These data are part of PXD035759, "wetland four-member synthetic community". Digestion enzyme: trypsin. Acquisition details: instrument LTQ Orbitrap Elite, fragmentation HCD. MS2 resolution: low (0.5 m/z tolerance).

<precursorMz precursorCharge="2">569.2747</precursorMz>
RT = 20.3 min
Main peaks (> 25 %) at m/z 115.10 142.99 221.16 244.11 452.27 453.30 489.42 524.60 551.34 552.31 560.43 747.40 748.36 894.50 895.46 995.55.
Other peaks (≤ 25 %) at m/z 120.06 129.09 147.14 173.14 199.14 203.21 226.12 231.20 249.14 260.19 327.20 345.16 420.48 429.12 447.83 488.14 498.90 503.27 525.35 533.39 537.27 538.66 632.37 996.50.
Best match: AATFDENEIK
Confidence in the match: 99%
PTMs: none; Calculated mass: 1136.5350 Da; Intensity explained: 59%; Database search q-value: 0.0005; Species: Ruminiclostridium cellulolyticum; Observed mass: 1136.535 Da; Termini: one end was not made by the enzyme; Order not shown by the fragments: N7-E8
Fragment matches:
y1 147.14
y2 260.19
y4 503.27
y5 632.37
y6 747.40
y7 894.50
y7^2 447.83
y8 995.55
b2 142.99
b3 244.11
y1-H2O 129.09
y8-H2O^2 489.42
b3-H2O 226.12
a2 115.10
prec-H2O^2 560.43
Imm-F 120.06
y6+i 748.36
y7+i 895.46
y8+i 996.50